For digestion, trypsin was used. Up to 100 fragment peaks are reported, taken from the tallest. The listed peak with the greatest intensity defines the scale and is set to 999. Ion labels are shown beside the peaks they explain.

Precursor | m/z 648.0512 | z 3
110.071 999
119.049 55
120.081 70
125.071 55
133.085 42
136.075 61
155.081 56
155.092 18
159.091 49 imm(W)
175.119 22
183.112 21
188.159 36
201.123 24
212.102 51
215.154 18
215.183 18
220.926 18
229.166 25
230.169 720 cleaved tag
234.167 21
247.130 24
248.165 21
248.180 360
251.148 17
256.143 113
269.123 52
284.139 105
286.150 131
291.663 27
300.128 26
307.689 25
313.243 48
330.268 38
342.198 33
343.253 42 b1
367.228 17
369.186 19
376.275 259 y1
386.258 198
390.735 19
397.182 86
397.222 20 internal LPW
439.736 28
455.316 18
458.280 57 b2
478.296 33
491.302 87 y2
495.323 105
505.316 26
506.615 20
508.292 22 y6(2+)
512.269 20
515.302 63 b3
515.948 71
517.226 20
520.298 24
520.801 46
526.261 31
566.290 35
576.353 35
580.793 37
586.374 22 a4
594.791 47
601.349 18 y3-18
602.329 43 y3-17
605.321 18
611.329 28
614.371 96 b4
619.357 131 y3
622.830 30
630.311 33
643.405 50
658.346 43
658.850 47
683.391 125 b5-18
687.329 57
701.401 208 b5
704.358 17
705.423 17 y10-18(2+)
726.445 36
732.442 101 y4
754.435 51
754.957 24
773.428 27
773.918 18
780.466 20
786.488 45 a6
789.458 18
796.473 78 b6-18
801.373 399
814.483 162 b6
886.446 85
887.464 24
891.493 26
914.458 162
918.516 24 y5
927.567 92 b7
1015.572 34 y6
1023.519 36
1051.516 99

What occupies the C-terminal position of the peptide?
K, lysine.

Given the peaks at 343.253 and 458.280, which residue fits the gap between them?
With a residue mass of 115.027, aspartate (D) matches the gap of 115.027.

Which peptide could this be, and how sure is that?
[+229.1629]-LDGVSLLPWLQDK[+229.1629] - very strong

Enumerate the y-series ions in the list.
y1, y2, y3, y4, y5 and y6.

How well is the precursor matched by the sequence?
The calculated m/z is 648.0520, so the error is -1.2 ppm.